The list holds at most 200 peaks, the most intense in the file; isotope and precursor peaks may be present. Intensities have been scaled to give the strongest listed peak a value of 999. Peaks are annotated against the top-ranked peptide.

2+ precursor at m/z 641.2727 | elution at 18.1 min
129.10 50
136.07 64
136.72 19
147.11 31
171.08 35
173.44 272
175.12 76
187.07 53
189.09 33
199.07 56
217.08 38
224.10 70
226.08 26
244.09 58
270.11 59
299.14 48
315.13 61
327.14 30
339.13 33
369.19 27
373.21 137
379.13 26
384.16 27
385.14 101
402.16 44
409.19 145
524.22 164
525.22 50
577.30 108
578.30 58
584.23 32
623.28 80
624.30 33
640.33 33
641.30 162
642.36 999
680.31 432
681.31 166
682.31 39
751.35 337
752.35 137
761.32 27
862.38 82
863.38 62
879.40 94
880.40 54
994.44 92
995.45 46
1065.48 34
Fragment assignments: 175.12: y1, 189.09: a2, 199.07: b2-H2O, 217.08: b2, 244.09: internal-DQ, 270.11: b3-H2O, 385.14: b4-H2O, 409.19: y3, 524.22: y4, 525.22: y4 M+1, 584.23: b6-H2O, 623.28: y5, 680.31: y6, 681.31: y6 M+1, 682.31: y6 M+2, 751.35: y7, 752.35: y7 M+1, 862.38: y8-NH3, 863.38: y8-NH3 M+1, 879.40: y8, 880.40: y8 M+1, 994.44: y9, 995.45: y9 M+1, 1065.48: y10
Best candidate: ESADQAGVDAM[+31.9898]R (85%)
Calculated monoisotopic mass: 1280.5303 Da; Precursor mass error: +0.4 ppm; Explained intensity: 50%; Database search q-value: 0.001; Taxon: Fusobacterium nucleatum; Observed mass: 1280.531 Da; Order not fixed by the main ion series: E1-S2, A10-M11

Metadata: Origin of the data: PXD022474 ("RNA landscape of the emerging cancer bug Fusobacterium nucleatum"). The sample comes from Fusobacterium nucleatum subsp. nucleatum ATCC 23726. The proteins were cleaved with trypsin. Fragmentation was carried out by HCD, with Orbitrap Fusion as the instrument.